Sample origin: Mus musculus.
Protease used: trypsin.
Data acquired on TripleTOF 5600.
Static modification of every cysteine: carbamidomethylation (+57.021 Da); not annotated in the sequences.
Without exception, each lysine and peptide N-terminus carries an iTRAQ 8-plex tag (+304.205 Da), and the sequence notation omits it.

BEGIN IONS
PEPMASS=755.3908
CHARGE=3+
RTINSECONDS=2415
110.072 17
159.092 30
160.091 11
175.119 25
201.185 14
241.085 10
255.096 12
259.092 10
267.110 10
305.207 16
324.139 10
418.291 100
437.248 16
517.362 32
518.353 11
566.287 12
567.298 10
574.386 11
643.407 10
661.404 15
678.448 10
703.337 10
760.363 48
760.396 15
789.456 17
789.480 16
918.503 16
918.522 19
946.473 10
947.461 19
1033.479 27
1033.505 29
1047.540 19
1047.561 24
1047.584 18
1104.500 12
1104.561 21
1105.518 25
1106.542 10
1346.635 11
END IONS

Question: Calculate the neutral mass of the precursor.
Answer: Result 2263.151 Da; calc: (m/z − 1.00728) × 3.

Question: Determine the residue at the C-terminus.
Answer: R (arginine).

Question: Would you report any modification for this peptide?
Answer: No, there is none to report.

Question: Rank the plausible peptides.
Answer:
  LVGSQEELASWGHEYVR, 99%

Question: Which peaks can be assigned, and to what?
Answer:
| m/z | ion |
|---|---|
| 418.291 | b1 |
| 760.363 | y6 |
| 517.362 | b2 |
| 159.092 | imm. W |
| 1033.479 | y8 |
| 175.119 | y1 |
| 1047.561 | b7 |
| 918.522 | b6 |
| 110.072 | imm. H |
| 437.248 | y3 |
| 789.480 | b5 |
| 661.404 | b4 |
| 1104.500 | y9 |
| 566.287 | y4 |
| 574.386 | b3 |
| 1346.635 | y11 |
| 703.337 | y5 |
| 259.092 | internal-EE |
| 267.110 | internal-HE |
| 643.407 | b4-18 |

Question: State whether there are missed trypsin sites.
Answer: Missed cleavages: none.

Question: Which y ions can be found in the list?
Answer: y1, y3, y4, y5, y6, y8, y9 and y11.

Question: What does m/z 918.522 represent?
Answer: The peak at m/z 918.522 is the ion b6, which here means the first 6 residues (LVGSQE), charge 1+.

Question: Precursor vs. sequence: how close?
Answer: The computed m/z is 755.3919; the error is therefore -1.5 ppm.